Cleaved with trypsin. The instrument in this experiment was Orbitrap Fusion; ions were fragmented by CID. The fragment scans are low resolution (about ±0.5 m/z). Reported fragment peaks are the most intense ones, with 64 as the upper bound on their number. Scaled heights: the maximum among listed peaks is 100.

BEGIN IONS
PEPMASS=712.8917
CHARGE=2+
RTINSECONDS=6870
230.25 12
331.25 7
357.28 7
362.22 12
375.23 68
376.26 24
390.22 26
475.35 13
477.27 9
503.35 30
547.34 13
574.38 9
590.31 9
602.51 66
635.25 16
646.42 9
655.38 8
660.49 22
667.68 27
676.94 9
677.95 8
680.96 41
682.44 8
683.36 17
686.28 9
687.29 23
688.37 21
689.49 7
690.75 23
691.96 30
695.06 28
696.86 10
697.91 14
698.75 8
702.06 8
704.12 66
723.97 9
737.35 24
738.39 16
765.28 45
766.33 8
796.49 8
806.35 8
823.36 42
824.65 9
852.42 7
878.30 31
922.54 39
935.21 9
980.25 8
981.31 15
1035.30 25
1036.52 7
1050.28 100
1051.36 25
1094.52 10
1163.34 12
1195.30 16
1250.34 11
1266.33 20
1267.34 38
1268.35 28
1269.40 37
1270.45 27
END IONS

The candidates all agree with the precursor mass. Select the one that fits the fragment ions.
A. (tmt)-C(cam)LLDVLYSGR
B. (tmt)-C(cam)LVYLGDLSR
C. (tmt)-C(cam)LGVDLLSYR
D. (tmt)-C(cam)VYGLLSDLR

Answer: B, (tmt)-C(cam)LVYLGDLSR.

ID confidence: very strong
Assigned peaks: 375.23 -> y3, 547.34 -> y5, 660.49 -> y6, 823.36 -> y7, 922.54 -> y8, 390.22 -> b1, 503.35 -> b2, 602.51 -> b3, 765.28 -> b4, 878.30 -> b5, 357.28 -> y3-H2O, 806.35 -> y7-NH3, 362.22 -> a1, 475.35 -> a2, 574.38 -> a3, 737.35 -> a4, 704.12 -> prec-H2O++, 376.26 -> y3 iso1, 766.33 -> b4 iso1